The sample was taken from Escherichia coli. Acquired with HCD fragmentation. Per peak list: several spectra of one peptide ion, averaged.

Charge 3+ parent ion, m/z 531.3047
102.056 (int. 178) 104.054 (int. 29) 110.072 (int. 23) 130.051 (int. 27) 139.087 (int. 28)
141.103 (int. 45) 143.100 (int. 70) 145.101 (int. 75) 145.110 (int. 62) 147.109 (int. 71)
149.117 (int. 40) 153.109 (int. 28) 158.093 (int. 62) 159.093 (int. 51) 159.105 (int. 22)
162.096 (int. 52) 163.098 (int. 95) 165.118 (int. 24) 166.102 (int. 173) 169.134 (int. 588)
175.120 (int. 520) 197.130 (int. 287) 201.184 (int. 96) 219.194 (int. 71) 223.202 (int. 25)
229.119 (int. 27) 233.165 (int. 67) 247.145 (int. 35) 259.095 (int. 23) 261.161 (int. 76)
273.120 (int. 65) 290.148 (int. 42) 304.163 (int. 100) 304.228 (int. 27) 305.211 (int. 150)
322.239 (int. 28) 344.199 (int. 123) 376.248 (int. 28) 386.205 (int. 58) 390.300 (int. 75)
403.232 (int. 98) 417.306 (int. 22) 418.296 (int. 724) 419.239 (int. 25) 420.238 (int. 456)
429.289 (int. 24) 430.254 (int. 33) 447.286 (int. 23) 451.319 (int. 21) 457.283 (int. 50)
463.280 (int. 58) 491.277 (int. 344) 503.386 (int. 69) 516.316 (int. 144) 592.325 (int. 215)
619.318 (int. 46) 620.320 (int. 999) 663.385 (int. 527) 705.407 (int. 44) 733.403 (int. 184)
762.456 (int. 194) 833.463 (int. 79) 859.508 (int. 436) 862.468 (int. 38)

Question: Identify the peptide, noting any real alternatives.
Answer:
1. (+304.21)-DAEIPVFLLDR [0.99]

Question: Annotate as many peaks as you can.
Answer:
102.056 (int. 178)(E immonium) 104.054 (int. 29)(?) 110.072 (int. 23)(?) 130.051 (int. 27)(?) 139.087 (int. 28)(?)
141.103 (int. 45)(?) 143.100 (int. 70)(?) 145.101 (int. 75)(?) 145.110 (int. 62)(?) 147.109 (int. 71)(?)
149.117 (int. 40)(?) 153.109 (int. 28)(?) 158.093 (int. 62)(y(1)-NH3+) 159.093 (int. 51)(?) 159.105 (int. 22)(?)
162.096 (int. 52)(?) 163.098 (int. 95)(?) 165.118 (int. 24)(?) 166.102 (int. 173)(?) 169.134 (int. 588)(int PV-CO)
175.120 (int. 520)(y(1)+) 197.130 (int. 287)(int PV) 201.184 (int. 96)(?) 219.194 (int. 71)(?) 223.202 (int. 25)(?)
229.119 (int. 27)(int LD) 233.165 (int. 67)(int FL-CO) 247.145 (int. 35)(int VF) 259.095 (int. 23)(?) 261.161 (int. 76)(int FL)
273.120 (int. 65)(y(2)-NH3+) 290.148 (int. 42)(y(2)+) 304.163 (int. 100)(?) 304.228 (int. 27)(?) 305.211 (int. 150)(intact tag)
322.239 (int. 28)(?) 344.199 (int. 123)(int PVF) 376.248 (int. 28)(?) 386.205 (int. 58)(y(3)-NH3+) 390.300 (int. 75)(?)
403.232 (int. 98)(y(3)+) 417.306 (int. 22)(?) 418.296 (int. 724)(?) 419.239 (int. 25)(?) 420.238 (int. 456)(b(1)+)
429.289 (int. 24)(?) 430.254 (int. 33)(y(7)++) 447.286 (int. 23)(?) 451.319 (int. 21)(?) 457.283 (int. 50)(int IPVF)
463.280 (int. 58)(a(2)+) 491.277 (int. 344)(b(2)+) 503.386 (int. 69)(?) 516.316 (int. 144)(y(4)+) 592.325 (int. 215)(a(3)+)
619.318 (int. 46)(?) 620.320 (int. 999)(b(3)+) 663.385 (int. 527)(y(5)+) 705.407 (int. 44)(a(4)+) 733.403 (int. 184)(b(4)+)
762.456 (int. 194)(y(6)+) 833.463 (int. 79)(?) 859.508 (int. 436)(y(7)+) 862.468 (int. 38)(?)

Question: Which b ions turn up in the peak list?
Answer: b1, b2, b3 and b4.

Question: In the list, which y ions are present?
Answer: y1, y2, y3, y4, y5, y6 and y7.